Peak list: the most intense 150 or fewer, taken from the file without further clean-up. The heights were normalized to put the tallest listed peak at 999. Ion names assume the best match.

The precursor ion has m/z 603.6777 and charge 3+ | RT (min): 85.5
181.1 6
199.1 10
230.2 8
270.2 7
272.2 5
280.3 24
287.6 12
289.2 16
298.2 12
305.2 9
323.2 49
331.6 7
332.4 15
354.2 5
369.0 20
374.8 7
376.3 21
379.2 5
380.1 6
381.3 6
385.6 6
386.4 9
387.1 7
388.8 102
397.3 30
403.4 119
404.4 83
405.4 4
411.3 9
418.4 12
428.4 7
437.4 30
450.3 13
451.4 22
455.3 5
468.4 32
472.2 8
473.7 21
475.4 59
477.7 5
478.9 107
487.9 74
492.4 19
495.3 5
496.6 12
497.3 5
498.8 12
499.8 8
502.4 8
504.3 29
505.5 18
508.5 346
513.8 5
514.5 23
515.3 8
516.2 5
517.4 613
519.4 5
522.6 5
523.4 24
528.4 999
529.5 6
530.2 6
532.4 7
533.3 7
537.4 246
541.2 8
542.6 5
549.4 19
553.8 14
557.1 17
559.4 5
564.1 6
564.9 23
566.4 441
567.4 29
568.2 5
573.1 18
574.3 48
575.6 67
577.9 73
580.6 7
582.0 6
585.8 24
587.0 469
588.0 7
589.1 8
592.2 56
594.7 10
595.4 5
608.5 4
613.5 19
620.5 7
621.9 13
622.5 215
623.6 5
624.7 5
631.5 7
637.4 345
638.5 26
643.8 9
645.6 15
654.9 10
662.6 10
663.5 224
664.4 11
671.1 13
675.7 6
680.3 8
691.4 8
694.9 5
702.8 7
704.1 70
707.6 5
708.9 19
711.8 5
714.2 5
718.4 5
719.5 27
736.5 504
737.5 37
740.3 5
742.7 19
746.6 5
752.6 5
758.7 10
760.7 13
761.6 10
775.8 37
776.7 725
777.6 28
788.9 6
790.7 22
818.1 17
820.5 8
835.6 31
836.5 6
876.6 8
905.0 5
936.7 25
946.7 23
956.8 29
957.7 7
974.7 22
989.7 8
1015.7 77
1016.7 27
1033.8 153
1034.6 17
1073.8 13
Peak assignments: 369.0 y6++ | 388.8 b5++ | 403.4 y3 | 478.9 b7-H2O++ | 487.9 b7++ | 508.5 y9-H2O++ | 517.4 y9++ | 528.4 b8-H2O++ | 537.4 b8++ | 566.4 y4 | 567.4 y4 isotope | 587.0 b9++ | 622.5 b10++ | 637.4 y5 | 638.5 y5 isotope | 663.5 b4 | 664.4 b4 isotope | 704.1 b11++ | 719.5 y6-NH3 | 736.5 y6 | 737.5 y6 isotope | 776.7 b5 | 777.6 b5 isotope | 835.6 y7 | 836.5 y7 isotope | 936.7 y8 | 974.7 b7 | 1033.8 y9 | 1034.6 y9 isotope
Hits:
* (tmtpro)-SISALPTVVAYNNR - near certain, 99%
Modifications: a TMTpro tag on the N-terminus
Theoretical neutral mass: 1808.0117 Da
Bond coverage: 8 of 13
Organism: Homo sapiens
Precursor neutral mass: 1808.011 Da

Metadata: The sample was prepared from Homo sapiens. HEK293T lysate mixed with EGTA, CaCl2, MgCl2 or both, heated 42-62 °C, soluble fraction collected; reduced, alkylated, SP3 cleanup, LysC/trypsin digestion, TMTpro labelling, fractionation; Orbitrap Eclipse LC-MS/MS. Conditions of this sample: strain: HEK293T; material: cell lysate, soluble fraction after heating; treatment: thermal gradient 42-62 °C (PISA). The protein sample was treated with trypsin for digestion. Recorded with CID fragmentation (instrument: Orbitrap Eclipse). Fragment masses are of low resolution, good to about 0.5 m/z.